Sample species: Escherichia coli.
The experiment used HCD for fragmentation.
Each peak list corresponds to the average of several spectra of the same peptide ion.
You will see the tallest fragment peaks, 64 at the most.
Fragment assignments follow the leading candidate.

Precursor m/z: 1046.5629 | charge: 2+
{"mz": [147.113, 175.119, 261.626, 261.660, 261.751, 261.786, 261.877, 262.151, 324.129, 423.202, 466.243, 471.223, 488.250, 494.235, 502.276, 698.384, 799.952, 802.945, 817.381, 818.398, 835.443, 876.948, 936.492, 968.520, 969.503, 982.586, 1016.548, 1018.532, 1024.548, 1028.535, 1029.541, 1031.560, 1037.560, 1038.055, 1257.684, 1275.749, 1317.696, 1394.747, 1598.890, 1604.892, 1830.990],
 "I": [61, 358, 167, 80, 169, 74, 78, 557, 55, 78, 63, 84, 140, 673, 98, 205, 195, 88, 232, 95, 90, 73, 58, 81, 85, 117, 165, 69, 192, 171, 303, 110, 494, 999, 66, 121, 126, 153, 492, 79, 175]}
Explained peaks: 175.12 y1; 262.15 y2; 466.24 a4; 471.22 y4-NH3; 488.25 y4; 494.24 b4; 698.38 y6; 799.95 y14 2+; 802.95 b14 2+; 817.38 b7; 818.40 b7 isotope; 835.44 y7; 936.49 y8; 1031.56 y9-H2O; 1037.56 precursor-H2O 2+; 1038.06 precursor-NH3 2+; 1257.68 b11; 1275.75 y11; 1394.75 b12; 1598.89 y14; 1604.89 b14; 1830.99 b16
Assignment: YSSRPPEILLTHPLPESR
How sure: 90%
Alternative assignments: none
PTMs: none; Molecular formula: C94H150N26O28; Calculated mass: 2091.1113 Da; Share of listed intensity explained: 71%; Cleavages seen: 8 of 17; Organism: Escherichia coli